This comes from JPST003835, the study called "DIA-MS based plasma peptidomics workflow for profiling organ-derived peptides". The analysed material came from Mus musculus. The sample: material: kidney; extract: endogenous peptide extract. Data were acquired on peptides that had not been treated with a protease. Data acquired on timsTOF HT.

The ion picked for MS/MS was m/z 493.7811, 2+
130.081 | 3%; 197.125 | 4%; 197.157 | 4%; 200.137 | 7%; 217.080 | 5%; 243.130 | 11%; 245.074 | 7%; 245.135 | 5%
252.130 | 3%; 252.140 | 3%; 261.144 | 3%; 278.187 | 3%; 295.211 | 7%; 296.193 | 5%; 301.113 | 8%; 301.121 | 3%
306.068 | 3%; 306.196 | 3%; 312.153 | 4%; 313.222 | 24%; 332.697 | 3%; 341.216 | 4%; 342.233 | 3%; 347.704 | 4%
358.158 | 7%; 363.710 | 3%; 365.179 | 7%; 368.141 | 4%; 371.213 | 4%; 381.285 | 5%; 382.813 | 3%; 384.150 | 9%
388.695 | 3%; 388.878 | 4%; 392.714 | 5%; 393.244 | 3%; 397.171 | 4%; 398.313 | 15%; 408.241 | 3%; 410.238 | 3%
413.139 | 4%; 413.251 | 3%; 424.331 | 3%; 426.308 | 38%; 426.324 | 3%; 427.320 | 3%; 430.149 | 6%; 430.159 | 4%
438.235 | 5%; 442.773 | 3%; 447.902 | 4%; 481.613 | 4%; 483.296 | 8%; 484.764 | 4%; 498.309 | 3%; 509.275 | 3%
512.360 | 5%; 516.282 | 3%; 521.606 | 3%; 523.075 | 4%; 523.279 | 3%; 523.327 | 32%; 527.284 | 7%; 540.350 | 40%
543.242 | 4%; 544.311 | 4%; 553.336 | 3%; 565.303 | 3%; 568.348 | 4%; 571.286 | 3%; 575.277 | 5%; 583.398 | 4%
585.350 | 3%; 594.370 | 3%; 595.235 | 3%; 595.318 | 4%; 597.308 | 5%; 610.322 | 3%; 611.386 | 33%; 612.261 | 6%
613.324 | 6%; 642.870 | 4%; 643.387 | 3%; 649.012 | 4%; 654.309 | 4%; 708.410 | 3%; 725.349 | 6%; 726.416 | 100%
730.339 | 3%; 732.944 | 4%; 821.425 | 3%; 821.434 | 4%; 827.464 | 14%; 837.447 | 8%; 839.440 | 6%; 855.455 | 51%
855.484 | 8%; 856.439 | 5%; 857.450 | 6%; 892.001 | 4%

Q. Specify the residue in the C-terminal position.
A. Leucine or isoleucine (L/I)

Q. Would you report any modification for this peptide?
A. No, nothing to report.

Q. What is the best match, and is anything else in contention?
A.
1. KALINADEL	99%

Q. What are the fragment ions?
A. 200.137 [b2]; 217.080 [int(DE-CO)]; 243.130 [y2-H2O]; 245.074 [int(DE)]; 261.144 [y2]; 295.211 [b3-H2O]; 296.193 [b3-NH3]; 301.113 [int(NAD)]; 306.196 [b6^2+]; 313.222 [b3]; 341.216 [int(LIN)]; 358.158 [y3-H2O]; 363.710 [b7^2+]; 398.313 [a4]; 426.308 [b4]; 430.159 [int(NADE)]; 523.327 [b5-NH3]; 540.350 [b5]; 543.242 [y5-H2O]; 611.386 [b6]; 708.410 [b7-H2O]; 726.416 [b7]; 827.464 [a8]; 837.447 [b8-H2O]; 855.455 [b8]

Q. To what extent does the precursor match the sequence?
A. The m/z should be 493.7795 in theory, so the error is +3.3 ppm.

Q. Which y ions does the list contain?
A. y2.